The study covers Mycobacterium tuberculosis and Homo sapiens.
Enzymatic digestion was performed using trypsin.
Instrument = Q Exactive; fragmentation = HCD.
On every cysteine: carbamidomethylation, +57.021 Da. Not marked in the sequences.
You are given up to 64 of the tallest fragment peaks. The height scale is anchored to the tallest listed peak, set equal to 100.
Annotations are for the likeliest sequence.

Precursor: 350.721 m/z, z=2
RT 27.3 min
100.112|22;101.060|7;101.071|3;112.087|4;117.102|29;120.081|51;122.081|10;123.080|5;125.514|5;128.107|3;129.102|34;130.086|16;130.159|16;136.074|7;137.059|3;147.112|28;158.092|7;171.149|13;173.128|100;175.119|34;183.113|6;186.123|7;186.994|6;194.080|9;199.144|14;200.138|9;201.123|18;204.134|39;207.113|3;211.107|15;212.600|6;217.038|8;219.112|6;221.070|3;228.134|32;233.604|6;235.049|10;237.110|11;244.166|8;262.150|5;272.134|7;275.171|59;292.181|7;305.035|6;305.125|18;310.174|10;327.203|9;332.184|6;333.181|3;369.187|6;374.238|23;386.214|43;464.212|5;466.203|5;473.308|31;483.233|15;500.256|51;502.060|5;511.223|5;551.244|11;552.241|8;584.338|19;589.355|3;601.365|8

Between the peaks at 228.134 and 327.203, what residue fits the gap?
The observed gap, 99.069, agrees with the residue mass of valine (V), 99.068.

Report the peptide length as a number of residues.
The peptide is 7 residues long.

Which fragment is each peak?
[(275.171, "y3"), (204.134, "y2"), (129.102, "y1-H2O"), (228.134, "b2"), (473.308, "y5"), (147.112, "y1"), (374.238, "y4"), (584.338, "y6-NH3"), (130.086, "y1-NH3"), (211.107, "b2-NH3"), (310.174, "b3-NH3"), (200.138, "a2"), (327.203, "b3"), (601.365, "y6"), (186.123, "y2-H2O"), (101.071, "Imm-Q")]

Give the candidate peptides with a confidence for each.
1. VQVVAGK, near certain